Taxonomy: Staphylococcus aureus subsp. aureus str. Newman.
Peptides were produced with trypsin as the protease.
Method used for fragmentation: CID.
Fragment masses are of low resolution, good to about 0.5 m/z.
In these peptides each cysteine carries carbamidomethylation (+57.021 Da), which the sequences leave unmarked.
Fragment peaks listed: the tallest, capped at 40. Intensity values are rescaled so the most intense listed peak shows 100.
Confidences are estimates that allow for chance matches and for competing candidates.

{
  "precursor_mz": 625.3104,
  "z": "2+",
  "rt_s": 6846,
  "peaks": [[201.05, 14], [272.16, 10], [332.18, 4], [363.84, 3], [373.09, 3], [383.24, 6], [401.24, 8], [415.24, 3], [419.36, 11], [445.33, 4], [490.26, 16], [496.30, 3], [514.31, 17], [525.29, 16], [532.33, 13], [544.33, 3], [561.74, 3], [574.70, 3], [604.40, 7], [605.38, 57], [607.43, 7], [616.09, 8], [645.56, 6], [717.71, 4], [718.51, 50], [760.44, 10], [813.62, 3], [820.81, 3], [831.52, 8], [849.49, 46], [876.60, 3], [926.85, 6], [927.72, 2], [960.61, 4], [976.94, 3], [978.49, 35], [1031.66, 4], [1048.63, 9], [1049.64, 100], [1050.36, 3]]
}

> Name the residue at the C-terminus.
Arginine [R].

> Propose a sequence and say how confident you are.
{"TVAEMIDAFSR(+10)": "99%"}

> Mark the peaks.
y3+ = 419.36; y4+ = 490.26; y5+ = 605.38; y6+ = 718.51; y7+ = 849.49; y8+ = 978.49; y9+ = 1049.64; y9++ = 525.29; b2+ = 201.05; b4+ = 401.24; b5+ = 532.33; b6+ = 645.56; b7+ = 760.44; y9-H2O+ = 1031.66; b4-H2O+ = 383.24; b5-H2O+ = 514.31; b8-H2O+ = 813.62; y2+ or b3+ = 272.16; prec-H2O++ = 616.09

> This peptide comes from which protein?
1,4-dihydroxy-2-naphthoyl-CoA synthase (menB, Q99V48), residues 41 to 51.

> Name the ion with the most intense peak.
m/z 1049.64 represents y9+, namely the last 9 residues (AEMIDAFSR), charge 1+.